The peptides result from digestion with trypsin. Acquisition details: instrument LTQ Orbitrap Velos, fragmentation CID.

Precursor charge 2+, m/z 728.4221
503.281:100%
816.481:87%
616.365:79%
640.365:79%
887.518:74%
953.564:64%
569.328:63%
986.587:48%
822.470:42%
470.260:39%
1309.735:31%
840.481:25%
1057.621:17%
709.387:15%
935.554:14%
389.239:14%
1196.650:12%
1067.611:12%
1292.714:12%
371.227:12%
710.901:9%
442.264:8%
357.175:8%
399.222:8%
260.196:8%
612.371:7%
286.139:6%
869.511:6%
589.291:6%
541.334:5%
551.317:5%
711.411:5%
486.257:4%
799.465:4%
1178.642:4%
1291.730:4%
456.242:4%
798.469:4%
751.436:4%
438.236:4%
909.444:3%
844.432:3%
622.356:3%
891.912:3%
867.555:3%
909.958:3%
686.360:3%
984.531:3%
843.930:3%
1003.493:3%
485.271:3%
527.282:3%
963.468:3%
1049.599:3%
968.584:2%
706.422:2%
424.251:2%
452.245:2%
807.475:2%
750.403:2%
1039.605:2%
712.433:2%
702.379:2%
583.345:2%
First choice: GIDLAVASIINELK (confidence 99%)
Modified residues: none
Chemical formula: C65H114N16O21
Precursor error: -3.3 ppm
Bonds covered: 10 of 13
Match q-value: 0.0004
Neutral mass: 1454.830 Da
Peak assignments: y4 = 503.281 | y7 = 816.481 | y5 = 616.365 | b7 = 640.365 | y8 = 887.518 | b10 = 953.564 | b6 = 569.328 | y9 = 986.587 | b9-H2O = 822.470 | b5 = 470.260 | b13 = 1309.735 | b9 = 840.481 | y10 = 1057.621 | b8-H2O = 709.387 | b10-H2O = 935.554 | y3 = 389.239 | b12 = 1196.650 | b11 = 1067.611 | b13-NH3 = 1292.714 | y3-H2O = 371.227 | a5 = 442.264 | internal INE = 357.175 | b4 = 399.222 | y2 = 260.196 | a7 = 612.371 | b3 = 286.139 | y8-H2O = 869.511 | a6 = 541.334 | b6-H2O = 551.317 | y4-NH3 = 486.257 | b12-H2O = 1178.642 | b13-H2O = 1291.730 | y7-H2O = 798.469 | b7-H2O = 622.356 | y4-H2O = 485.271 | b11-H2O = 1049.599 | y9-H2O = 968.584 | b5-H2O = 452.245 | y10-H2O = 1039.605